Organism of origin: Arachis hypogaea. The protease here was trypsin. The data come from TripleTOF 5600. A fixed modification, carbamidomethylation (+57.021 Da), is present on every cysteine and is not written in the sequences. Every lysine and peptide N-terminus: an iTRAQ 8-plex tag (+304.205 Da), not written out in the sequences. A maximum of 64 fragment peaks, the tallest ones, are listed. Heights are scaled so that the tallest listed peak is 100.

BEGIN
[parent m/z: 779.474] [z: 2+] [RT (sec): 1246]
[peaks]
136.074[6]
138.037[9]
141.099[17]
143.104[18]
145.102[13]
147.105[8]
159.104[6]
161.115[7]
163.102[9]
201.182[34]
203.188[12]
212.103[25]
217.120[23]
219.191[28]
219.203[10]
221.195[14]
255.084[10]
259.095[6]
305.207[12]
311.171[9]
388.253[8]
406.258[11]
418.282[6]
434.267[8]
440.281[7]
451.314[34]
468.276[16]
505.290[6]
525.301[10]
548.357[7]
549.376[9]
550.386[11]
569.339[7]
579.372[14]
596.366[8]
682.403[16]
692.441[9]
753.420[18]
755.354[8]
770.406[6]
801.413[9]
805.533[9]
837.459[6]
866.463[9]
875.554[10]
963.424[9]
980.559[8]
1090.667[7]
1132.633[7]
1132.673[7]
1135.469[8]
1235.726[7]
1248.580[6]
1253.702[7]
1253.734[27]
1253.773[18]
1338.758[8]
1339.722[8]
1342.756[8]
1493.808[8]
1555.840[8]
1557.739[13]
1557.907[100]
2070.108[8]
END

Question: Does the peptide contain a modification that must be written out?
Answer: No modifications to list.

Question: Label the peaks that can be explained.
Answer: 451.314 -> y1 +K, 579.372 -> y3 +GA, 692.441 -> y4 +I, 805.533 -> y5 +L, 1090.667 -> y8 +GVE, 468.276 -> b1 +Y, 525.301 -> b2 +G, 753.420 -> b4 +VE, 440.281 -> a1, 596.366 -> a3, 136.074 -> immonium Y

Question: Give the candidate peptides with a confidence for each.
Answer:
* YGVELIGAK | 98%

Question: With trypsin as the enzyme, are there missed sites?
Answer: There are none.

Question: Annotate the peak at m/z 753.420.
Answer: The peak at m/z 753.420 is b4: the first 4 residues (YGVE), charge 1+.

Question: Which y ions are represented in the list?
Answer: y1, y3, y4, y5 and y8.

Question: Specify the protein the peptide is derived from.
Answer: Carbamoyl phosphate synthase arginine-specific large chain, chloroplastic (Ahy_A07g036603, A0A445CGJ6), residues 196 to 204 (other genes whose proteins hold it: 5).